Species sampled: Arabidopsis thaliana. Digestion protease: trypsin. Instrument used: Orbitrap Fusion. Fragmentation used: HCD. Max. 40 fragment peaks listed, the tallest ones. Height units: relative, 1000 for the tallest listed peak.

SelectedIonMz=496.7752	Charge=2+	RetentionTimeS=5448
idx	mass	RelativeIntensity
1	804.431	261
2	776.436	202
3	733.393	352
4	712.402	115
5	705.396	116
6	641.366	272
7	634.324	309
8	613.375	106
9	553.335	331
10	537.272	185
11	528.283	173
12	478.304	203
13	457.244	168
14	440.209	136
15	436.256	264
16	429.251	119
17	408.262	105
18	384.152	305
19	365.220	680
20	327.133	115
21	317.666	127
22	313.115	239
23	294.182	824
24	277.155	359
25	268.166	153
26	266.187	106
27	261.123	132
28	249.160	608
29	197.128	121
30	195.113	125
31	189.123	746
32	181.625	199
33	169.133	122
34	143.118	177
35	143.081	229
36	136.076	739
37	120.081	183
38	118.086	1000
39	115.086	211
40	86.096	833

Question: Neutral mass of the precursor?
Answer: The neutral mass is 991.536 Da, from (m/z − 1.00728) × 2.

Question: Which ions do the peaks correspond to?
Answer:
y1 118.086
y2 189.123
y6 553.335
b2 277.155
b4 537.272
b5 634.324
b6 733.393
b7 804.431
a2 249.160
a6 705.396
a7 776.436
int. AA-28 115.086
int. AA 143.081
int. PV-28 169.133
int. PP 195.113
int. PV 197.128
int. YP 261.123
int. PVA 268.166
int. PPV 294.182
int. YY 327.133
int. PPVA 365.220
int. PPVAA 436.256
int. YPPV 457.244
immonium L/I 86.096
immonium Y 136.076

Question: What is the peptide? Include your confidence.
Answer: LYYPPVAAV - 0.99